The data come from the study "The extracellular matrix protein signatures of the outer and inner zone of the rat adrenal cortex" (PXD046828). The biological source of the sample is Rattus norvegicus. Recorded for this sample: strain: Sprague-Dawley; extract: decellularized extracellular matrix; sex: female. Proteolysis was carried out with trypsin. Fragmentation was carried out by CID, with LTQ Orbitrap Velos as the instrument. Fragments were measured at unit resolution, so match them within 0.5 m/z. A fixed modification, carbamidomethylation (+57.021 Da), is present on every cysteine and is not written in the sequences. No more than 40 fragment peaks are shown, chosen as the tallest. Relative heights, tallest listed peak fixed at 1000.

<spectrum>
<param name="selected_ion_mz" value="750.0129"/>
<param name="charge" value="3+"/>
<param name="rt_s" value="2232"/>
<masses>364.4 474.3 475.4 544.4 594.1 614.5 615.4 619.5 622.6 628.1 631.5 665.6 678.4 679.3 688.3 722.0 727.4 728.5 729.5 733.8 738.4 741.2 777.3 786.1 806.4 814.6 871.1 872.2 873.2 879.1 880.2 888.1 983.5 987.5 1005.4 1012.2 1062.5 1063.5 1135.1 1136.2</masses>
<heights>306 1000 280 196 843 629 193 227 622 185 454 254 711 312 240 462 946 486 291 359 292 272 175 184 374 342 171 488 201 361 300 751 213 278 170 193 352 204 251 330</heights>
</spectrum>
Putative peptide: GPAGPP[+15.9949]GPP[+15.9949]GTSGPP[+15.9949]GLQGM[+15.9949]P[+15.9949]GER
Reliability: 30%
Not ruled out: none in contention
Ion assignments: {"y4": 474.3, "y11^2": 594.1, "b20^2": 888.1, "y6": 678.4, "y12^2": 622.6, "b17^2": 722.0, "y7": 806.4, "b13": 1062.5, "b19^2": 814.6, "y6+i": 679.3, "y4+i": 475.4, "b12-H2O": 987.5, "b16^2 or y13^2": 665.6, "a8": 619.5, "y20^2": 983.5, "b13+i": 1063.5, "y21^2": 1012.2, "b15-H2O^2": 628.1, "b18^2": 786.1, "b12": 1005.4}